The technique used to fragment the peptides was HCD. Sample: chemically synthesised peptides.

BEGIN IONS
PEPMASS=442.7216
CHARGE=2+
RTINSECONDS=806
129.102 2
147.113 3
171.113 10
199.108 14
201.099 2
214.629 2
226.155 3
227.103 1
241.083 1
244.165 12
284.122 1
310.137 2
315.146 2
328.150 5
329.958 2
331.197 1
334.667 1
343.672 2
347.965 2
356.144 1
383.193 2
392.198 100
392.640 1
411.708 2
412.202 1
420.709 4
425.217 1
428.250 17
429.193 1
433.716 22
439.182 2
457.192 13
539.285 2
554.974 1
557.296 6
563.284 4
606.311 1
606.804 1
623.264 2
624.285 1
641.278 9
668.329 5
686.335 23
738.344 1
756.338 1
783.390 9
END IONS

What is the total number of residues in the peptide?
8 residues.

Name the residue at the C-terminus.
K (lysine).

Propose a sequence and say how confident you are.
#1 TPEEPSPK (confidence 99%)

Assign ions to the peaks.
- 147.11: y1
- 244.17: y2
- 331.20: y3
- 428.25: y4
- 214.63: y4(2+)
- 557.30: y5
- 686.34: y6
- 343.67: y6(2+)
- 783.39: y7
- 392.20: y7(2+)
- 199.11: b2
- 328.15: b3
- 457.19: b4
- 641.28: b6
- 129.10: y1-18
- 226.16: y2-18
- 539.29: y5-18
- 668.33: y6-18
- 334.67: y6-18(2+)
- 383.19: y7-18(2+)
- 310.14: b3-18
- 439.18: b4-18
- 623.26: b6-18
- 171.11: a2
- 433.72: precursor-18(2+)
- 227.10: internal-PE
- 356.14: internal-PEE

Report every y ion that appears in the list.
y1, y2, y3, y4, y5, y6 and y7.

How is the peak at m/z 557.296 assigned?
m/z: 557.296 | Ion: y5 | Description: the last 5 residues (EPSPK), charge 1+

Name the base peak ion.
The ion y7(2+) gives the peak at m/z 392.198; it corresponds to the last 7 residues (PEEPSPK), charge 2+.

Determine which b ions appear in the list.
b2, b3, b4 and b6.